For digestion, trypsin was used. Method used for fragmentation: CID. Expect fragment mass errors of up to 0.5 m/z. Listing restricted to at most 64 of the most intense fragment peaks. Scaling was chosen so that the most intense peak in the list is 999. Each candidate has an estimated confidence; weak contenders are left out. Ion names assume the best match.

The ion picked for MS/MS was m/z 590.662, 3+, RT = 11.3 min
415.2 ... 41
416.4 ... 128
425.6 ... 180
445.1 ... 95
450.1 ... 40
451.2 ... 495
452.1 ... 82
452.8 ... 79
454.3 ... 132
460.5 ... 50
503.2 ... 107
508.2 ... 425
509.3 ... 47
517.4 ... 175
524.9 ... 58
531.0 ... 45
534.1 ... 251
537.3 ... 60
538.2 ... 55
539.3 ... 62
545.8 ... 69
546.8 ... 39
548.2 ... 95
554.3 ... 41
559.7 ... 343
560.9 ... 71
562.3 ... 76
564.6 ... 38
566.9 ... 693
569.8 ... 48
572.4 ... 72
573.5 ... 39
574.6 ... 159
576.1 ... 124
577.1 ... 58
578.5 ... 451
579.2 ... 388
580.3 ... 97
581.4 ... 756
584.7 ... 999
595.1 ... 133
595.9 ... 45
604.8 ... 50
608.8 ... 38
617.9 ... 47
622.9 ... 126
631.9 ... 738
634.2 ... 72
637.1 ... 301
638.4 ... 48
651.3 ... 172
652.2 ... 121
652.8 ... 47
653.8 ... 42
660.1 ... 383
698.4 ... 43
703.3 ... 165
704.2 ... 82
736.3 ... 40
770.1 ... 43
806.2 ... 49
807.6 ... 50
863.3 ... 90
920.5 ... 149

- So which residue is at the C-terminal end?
  Lysine [K].

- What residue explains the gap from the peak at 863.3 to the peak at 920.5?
  The two peaks differ by 57.2; this matches glycine (G), residue mass 57.0.

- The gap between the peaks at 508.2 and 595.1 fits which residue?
  The observed gap, 86.9, agrees with the residue mass of serine (S), 87.0.

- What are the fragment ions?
  451.2: y1; 508.2: y2; 595.1: y3; 425.6: y6^2; 454.3: y7^2; 534.1: y8^2; 569.8: y9^2; 703.3: b4; 863.3: b5; 920.5: b6; 559.7: b8^2; 631.9: b10^2; 660.1: b11^2; 579.2: b9-H2O^2; 622.9: b10-H2O^2; 651.3: b11-H2O^2; 584.7: p-H2O^3; 452.1: y1+i; 595.9: y3+i; 704.2: b4+i

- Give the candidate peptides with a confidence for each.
  [iTRAQ8plex]-DVLAC[Carbamidomethyl]GPTGSGK[iTRAQ8plex]
Probability: 0.99

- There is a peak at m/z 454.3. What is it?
  The ion y7^2 accounts for m/z 454.3: the last 7 residues (GPTGSGK), charge 2+.